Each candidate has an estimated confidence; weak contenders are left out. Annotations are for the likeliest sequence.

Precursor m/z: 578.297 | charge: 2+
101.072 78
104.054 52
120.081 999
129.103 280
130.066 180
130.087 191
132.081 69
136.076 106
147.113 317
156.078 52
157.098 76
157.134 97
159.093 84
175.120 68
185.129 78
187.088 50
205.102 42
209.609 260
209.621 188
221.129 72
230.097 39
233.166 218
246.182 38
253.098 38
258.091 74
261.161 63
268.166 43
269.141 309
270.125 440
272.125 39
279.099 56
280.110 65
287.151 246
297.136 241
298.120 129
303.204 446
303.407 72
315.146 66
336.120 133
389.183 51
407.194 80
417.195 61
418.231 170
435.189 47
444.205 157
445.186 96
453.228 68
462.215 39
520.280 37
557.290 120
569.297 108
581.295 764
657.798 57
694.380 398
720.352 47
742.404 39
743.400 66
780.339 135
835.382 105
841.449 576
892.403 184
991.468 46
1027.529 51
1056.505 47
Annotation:
immonium F 120.081
y5 581.295
y7 841.449
y3 303.204
y6 694.380
y1 147.113
y1-18 129.103
a2 287.151
b2-18 297.136
FI-28 internal 233.166
y1-17 130.087
y4^2 209.621
b7-18 892.403
y4 418.231
b3-18 444.205
YDG internal 336.120
b2-17 298.120
b4-18 557.290
prec-18^2 569.297
immonium Y 136.076
b6-18 835.382
b3-17 445.186
immonium W 159.093
a1 101.072
GV internal 157.098
b2 315.146
FI internal 261.161
YD internal 279.099
y8 1027.529
b5-18 720.352
YDGV internal 435.189
b8-18 991.468
DGV internal 272.125
b3 462.215
y2 246.182
Proposed peptides:
1. QWFIYDGVK (prob. 0.99)
Modifications: none
Molecular formula: C57H78N12O14
Calculated monoisotopic mass: 1154.5760 Da
Cleavages seen: 8 of 8
From protein: Phosphate carrier protein, mitochondrial (Mpcp2, Q9XZE4)
Protein positions: 326-334
Organism: Drosophila melanogaster
Observed mass: 1154.579 Da
Cleavage: one end was not made by the enzyme
Residues the ladder does not order: none

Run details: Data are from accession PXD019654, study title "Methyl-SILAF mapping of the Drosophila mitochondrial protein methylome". Species sampled: Drosophila melanogaster. Digestion of the proteins employed trypsin. Fragmented using HCD.